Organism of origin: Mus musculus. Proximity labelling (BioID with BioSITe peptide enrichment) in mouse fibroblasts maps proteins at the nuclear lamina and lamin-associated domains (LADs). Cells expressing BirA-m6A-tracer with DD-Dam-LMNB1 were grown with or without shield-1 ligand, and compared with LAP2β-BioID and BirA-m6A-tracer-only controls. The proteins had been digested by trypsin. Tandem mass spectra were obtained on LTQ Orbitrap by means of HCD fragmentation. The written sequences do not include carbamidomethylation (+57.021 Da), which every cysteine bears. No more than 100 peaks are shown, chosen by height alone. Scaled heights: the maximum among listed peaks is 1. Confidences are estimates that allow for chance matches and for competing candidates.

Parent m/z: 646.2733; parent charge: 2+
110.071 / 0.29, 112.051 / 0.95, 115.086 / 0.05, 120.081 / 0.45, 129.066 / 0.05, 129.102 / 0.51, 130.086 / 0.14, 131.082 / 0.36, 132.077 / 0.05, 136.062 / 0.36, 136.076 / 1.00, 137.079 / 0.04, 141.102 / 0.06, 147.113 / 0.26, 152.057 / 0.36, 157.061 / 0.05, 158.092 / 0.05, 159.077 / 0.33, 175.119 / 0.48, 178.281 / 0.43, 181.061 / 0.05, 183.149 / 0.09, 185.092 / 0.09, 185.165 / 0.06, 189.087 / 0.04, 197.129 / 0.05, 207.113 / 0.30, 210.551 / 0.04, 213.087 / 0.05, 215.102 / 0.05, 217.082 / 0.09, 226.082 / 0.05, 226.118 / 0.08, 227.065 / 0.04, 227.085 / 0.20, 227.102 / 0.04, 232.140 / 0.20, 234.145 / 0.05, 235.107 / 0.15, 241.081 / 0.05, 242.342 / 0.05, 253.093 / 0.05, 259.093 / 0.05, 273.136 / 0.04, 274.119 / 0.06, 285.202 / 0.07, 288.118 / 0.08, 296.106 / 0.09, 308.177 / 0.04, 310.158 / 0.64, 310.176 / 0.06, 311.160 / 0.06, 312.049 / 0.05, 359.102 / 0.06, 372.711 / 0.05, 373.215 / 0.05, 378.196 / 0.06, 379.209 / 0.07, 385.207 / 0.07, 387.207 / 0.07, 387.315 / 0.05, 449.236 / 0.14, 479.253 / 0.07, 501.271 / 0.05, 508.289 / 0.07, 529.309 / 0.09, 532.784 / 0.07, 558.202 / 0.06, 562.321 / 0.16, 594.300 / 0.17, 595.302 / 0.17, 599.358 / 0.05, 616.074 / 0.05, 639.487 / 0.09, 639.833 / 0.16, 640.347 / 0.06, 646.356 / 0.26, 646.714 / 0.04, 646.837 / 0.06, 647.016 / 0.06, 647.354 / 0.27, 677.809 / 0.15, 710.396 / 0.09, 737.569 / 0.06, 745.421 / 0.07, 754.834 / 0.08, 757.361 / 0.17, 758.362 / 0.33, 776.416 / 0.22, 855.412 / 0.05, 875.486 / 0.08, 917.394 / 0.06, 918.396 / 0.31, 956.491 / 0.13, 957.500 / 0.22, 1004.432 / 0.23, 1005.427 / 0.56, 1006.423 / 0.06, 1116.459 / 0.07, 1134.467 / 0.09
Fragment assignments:
175.119 y1 +R
232.140 y2 +G
379.209 y3 +F
594.300 y5 +SQ
757.361 y6 +Y
917.394 y7 +C
1004.432 y8 +S
159.077 b2 +SA
288.118 b3 +E
158.092 y1-NH3
131.082 a2
120.081 imm(F)
136.076 imm(Y)
137.079 imm(Y) isotope
Hits:
  SAESCYSQFGR, confident, 99%
Formula: C53H78N16O20S
Theoretical neutral mass: 1290.5299 Da
Error: +1.7 ppm
Explained intensity: 25%
Protein match: Histone-lysine N-methyltransferase SETD2 (Setd2, E9Q5F9)